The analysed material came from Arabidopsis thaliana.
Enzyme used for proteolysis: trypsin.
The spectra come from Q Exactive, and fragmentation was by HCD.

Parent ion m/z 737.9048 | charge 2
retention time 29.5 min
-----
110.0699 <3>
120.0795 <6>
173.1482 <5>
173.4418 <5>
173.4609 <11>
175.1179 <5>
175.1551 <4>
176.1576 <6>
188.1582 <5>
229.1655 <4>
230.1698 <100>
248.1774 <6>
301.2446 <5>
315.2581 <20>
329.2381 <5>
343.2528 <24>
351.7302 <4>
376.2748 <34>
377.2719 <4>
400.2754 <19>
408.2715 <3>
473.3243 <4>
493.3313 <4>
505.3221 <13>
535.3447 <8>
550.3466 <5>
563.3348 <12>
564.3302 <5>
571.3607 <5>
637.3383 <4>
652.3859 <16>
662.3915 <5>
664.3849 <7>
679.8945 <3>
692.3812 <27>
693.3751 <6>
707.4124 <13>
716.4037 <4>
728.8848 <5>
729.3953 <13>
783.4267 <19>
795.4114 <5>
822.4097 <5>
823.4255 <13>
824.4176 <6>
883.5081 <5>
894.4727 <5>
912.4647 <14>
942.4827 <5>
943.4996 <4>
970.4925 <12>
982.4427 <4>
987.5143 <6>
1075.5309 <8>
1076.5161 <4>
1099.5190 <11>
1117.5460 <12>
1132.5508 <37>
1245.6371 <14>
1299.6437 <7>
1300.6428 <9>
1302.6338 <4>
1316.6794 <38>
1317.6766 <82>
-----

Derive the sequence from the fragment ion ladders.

The precursor is at m/z 737.9048, its charge is 2+, and its neutral mass is 1473.795 Da.

The y ladder begins at 19.018 (water plus a proton) and is read from the C-terminus:
y1 376.2748: +357.2570 = K(+229.16)
y2 505.3221: +129.0473 = E
y3 652.3859: +147.0638 = F
y4 783.4267: +131.0408 = M
y5 912.4647: +129.0380 = E
y6 1075.5309: +163.0662 = Y
y7 1132.5508: +57.0199 = G
Whole peptide (MH+) minus the last y ion: 342.25 = L/I with the terminal +229.16

Series: b; read from: N-terminus; start: a proton (1.007):
b1 343.2528: +342.2455 = L/I with the terminal +229.16
b2 400.2754: +57.0226 = G
b3 563.3348: +163.0594 = Y
b4 692.3812: +129.0464 = E
b5 823.4255: +131.0443 = M
b6 970.4925: +147.0670 = F
b7 1099.5190: +129.0265 = E
From the last b ion to the whole peptide (MH+ - H2O): 357.27 = K(+229.16)

(tmt)-IGYEMFEK(tmt), calculated mass 1473.794 Da, is the peptide that was matched. The masses do not tell L from I, so that choice is not read from the ladders.

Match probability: 0.99
Fragment annotation: 376.27 y1, 505.32 y2, 652.39 y3, 783.43 y4, 912.46 y5, 1075.53 y6, 1132.55 y7, 343.25 b1, 400.28 b2, 563.33 b3, 692.38 b4, 823.43 b5, 970.49 b6, 1099.52 b7, 315.26 a1, 535.34 a3, 664.38 a4, 729.40 prec-NH3 2+, 120.08 immonium F, 230.17 tag ion